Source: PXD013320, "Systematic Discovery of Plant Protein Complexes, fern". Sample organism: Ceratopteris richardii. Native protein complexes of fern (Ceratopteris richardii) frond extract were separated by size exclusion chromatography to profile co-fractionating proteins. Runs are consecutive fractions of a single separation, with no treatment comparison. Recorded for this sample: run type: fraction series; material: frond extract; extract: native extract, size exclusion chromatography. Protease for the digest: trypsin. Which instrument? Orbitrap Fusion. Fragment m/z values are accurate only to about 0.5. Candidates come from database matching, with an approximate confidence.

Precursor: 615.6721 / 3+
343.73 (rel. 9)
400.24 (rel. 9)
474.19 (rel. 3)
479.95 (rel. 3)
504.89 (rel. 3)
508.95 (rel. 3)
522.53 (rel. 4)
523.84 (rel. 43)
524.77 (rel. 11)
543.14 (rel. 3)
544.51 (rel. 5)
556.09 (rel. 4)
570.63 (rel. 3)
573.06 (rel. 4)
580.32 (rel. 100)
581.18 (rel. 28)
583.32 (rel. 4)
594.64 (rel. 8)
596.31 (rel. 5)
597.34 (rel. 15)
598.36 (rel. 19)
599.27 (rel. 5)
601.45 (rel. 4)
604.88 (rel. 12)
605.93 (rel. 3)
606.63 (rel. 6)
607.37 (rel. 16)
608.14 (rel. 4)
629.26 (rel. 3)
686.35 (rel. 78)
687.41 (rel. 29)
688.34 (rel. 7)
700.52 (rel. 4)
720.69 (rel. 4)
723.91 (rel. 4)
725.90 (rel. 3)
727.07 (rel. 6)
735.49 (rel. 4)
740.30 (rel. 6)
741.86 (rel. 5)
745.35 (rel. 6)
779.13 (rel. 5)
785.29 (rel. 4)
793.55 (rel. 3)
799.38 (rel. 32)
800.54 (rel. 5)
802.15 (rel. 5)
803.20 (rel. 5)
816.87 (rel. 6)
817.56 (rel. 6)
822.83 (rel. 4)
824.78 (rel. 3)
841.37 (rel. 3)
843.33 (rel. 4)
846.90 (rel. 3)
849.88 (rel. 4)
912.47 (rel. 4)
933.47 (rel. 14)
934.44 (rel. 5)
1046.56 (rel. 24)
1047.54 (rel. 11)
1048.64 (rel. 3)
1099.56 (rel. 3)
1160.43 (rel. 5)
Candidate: WAM(ox)LGVAGMLIPDLLTK (highly likely)
Molecular formula: C85H141N19O22S2
Monoisotopic mass: 1843.9940 Da
Precursor mass error: +0.3 ppm
Cleavages seen: 4 of 16
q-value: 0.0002
Observed mass: 1843.994 Da
Peak assignments: y6 = 686.35, y6++ = 343.73, y7++ = 400.24, y8 = 912.47, b7 = 745.35, b9 = 933.47, b10 = 1046.56, b10++ = 523.84, b11++ = 580.32, b15++ or y7 = 799.38, y6 iso1 = 687.41, b9 iso1 = 934.44, b10 iso1 = 1047.54